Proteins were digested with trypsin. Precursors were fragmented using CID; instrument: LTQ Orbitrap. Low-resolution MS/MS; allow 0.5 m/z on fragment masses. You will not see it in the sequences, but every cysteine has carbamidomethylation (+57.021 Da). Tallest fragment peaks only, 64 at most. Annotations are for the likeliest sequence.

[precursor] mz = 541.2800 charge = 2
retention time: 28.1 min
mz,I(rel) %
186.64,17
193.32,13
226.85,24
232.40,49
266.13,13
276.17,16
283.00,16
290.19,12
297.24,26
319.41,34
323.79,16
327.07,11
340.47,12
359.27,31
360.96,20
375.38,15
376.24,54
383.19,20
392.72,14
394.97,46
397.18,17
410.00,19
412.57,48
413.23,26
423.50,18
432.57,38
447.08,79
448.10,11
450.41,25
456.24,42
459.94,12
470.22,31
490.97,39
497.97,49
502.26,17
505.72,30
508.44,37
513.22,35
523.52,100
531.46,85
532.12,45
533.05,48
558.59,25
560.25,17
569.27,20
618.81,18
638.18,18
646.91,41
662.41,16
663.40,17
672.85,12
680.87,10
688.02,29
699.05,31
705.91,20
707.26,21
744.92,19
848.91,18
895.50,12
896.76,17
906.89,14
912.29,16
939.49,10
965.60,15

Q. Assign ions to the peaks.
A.
mz,ion
232.40,y2
319.41,y3
375.38,b4
376.24,y4
447.08,y5
448.10,y5 13C
497.97,y10 2+
532.12,p-H2O 2+
560.25,y6
895.50,y9

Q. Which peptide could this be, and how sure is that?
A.
#1 SVGMFIAGSGR (confidence 99%)

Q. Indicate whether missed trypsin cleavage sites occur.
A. Zero missed sites.

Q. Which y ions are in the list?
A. y2, y3, y4, y5, y6, y9 and y10.